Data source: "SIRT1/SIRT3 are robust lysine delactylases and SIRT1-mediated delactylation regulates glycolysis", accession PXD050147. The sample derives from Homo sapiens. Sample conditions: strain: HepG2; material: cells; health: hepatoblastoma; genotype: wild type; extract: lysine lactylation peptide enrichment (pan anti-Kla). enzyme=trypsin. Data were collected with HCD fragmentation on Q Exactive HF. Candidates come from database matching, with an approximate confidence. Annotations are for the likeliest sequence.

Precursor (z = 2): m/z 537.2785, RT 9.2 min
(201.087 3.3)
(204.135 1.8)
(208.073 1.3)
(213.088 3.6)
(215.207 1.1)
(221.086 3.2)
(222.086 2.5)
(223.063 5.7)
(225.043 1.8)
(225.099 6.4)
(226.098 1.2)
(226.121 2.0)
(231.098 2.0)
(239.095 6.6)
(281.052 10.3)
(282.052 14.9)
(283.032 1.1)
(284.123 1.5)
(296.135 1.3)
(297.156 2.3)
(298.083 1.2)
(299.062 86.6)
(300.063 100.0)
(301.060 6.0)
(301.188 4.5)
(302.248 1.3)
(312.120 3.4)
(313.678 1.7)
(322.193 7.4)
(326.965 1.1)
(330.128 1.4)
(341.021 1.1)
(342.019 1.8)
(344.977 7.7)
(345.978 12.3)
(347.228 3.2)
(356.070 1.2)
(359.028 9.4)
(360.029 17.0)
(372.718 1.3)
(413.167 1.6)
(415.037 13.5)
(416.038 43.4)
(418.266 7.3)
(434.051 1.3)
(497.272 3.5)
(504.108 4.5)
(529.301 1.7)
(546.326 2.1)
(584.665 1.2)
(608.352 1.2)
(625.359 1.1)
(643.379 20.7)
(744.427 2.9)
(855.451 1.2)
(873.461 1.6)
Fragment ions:
347.228	y2
418.266	y3
546.326	y4
643.379	y5
322.193	y5^2
744.427	y6
372.718	y6^2
873.461	y7
201.087	b2
330.128	b3
529.301	y4-17
313.678	y5-17^2
855.451	y7-18
312.120	b3-18
413.167	b4-18
Possible identities:
* EAETPQAK(lac)K: 40%